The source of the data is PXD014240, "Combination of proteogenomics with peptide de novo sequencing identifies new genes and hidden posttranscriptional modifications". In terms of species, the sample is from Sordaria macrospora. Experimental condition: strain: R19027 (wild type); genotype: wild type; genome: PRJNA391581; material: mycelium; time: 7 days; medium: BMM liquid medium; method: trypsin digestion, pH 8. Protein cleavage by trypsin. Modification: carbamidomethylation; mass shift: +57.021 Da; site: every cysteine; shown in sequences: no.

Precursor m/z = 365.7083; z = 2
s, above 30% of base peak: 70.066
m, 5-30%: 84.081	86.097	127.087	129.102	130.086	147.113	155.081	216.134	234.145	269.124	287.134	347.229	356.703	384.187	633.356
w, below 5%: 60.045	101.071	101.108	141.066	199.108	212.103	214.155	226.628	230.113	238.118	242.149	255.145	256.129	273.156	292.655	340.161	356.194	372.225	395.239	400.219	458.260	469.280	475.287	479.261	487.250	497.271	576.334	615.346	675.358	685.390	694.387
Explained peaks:
147.113 → y1
234.145 → y2
347.229 → y3
475.287 → y4
576.334 → y5
633.356 → y6
155.081 → b2
256.129 → b3
384.187 → b4
497.271 → b5
129.102 → y1-H2O
130.086 → y1-NH3
216.134 → y2-H2O
458.260 → y4-NH3
615.346 → y6-H2O
238.118 → b3-H2O
479.261 → b5-H2O
127.087 → a2
356.194 → a4
469.280 → a5
356.703 → precursor-H2O++
212.103 → int TQ-H2O
214.155 → int QI-CO
230.113 → int TQ
242.149 → int QI
269.124 → int GTQ-H2O
287.134 → int GTQ
400.219 → int GTQI
60.045 → imm. S
70.066 → imm. P
84.081 → imm. K-NH3
86.097 → imm. L/I
101.071 → imm. Q
101.108 → imm. K
Sequences that fit:
  PGTQISK - 99%
Calculated mass: 729.4021 Da
Mass error: -0.1 ppm
Share of listed intensity explained: 94%
Cleavages seen: 6 of 6
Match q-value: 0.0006
Taxon: Sordaria macrospora
Precursor neutral mass: 729.402 Da
Order taken from the database: none